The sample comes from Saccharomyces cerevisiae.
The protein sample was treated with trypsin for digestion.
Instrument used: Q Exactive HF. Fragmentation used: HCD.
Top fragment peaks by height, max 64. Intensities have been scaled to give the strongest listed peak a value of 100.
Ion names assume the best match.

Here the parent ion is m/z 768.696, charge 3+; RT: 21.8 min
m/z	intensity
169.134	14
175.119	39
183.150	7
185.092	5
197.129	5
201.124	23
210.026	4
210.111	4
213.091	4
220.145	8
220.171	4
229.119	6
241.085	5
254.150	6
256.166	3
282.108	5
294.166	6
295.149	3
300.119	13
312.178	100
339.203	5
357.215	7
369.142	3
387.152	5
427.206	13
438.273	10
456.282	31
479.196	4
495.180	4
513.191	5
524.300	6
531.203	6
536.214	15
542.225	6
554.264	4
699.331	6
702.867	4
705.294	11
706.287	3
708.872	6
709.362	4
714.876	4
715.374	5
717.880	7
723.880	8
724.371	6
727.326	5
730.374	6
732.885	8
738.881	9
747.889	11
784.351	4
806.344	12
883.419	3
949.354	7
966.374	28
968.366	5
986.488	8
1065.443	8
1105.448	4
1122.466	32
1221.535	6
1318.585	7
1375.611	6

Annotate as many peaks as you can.
y1 +R at 175.12, y2 +H at 312.18, y3 +D at 427.21, y5 +YD at 705.29, y6 +T at 806.34, y7 +C[Carbamidomethyl] at 966.37, y8 +V at 1065.44, y9 +G at 1122.47, y10 +V at 1221.54, y11 +P at 1318.59, y12 +G at 1375.61, b2 +DL at 229.12, b3 +K at 357.22, b4 +V at 456.28, b10 at 986.49, y2-H2O at 294.17, y2-NH3 at 295.15, y7-NH3 at 949.35, y9-NH3 at 1105.45, b3-H2O at 339.20, b4-H2O at 438.27, a2 at 201.12, internal VP-CO at 169.13, internal PS at 185.09, internal VP at 197.13, internal GPV at 254.15, internal VGV at 256.17, internal PSD-H2O at 282.11, internal PSD at 300.12, internal PSDS at 387.15, internal PSDSSG at 531.20

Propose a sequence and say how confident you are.
DLKVPSDSSGPVGVC[Carbamidomethyl]TYDDHR - very high, 99%

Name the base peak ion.
The ion y2 gives the peak at m/z 312.178; it corresponds to the last 2 residues (HR), charge 1+.

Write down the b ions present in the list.
b2, b3, b4 and b10.

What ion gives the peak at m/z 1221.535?
Identity of m/z 1221.535: y10 - the last 10 residues (VGVCTYDDHR), charge 1+.